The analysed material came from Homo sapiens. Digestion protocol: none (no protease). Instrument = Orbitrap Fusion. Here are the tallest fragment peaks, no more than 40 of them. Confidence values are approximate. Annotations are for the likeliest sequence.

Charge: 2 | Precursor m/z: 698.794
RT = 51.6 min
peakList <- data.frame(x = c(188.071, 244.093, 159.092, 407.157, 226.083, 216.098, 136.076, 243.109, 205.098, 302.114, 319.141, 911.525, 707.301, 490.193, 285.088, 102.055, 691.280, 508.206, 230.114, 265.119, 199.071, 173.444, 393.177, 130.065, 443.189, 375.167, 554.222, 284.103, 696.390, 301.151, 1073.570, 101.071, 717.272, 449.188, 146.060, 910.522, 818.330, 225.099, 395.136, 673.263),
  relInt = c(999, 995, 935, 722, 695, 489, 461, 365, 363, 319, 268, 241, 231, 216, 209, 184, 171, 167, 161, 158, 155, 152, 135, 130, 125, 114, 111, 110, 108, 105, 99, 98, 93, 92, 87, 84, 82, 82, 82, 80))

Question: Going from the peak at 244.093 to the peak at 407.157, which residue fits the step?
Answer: The separation is 163.064, consistent with tyrosine (Y) at residue mass 163.063.

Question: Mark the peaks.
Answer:
- 205.098: y(1)
- 319.141: y(2)
- 244.093: b(2)
- 407.157: b(3)
- 508.206: b(4)
- 707.301: b(6)
- 302.114: y(2)-NH3
- 673.263: y(5)-NH3
- 226.083: b(2)-H2O
- 490.193: b(4)-H2O
- 818.330: b(7)-H2O
- 216.098: a(2)
- 230.114: internal-TQ
- 243.109: internal-NQ
- 265.119: internal-YT
- 301.151: internal-TQA
- 375.167: internal-YTQ-H2O
- 393.177: internal-YTQ
- 443.189: internal-QAEN
- 101.071: Q immonium
- 102.055: E immonium
- 136.076: Y immonium
- 159.092: W immonium

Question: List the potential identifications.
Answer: NEYTQAENQNW - 0.99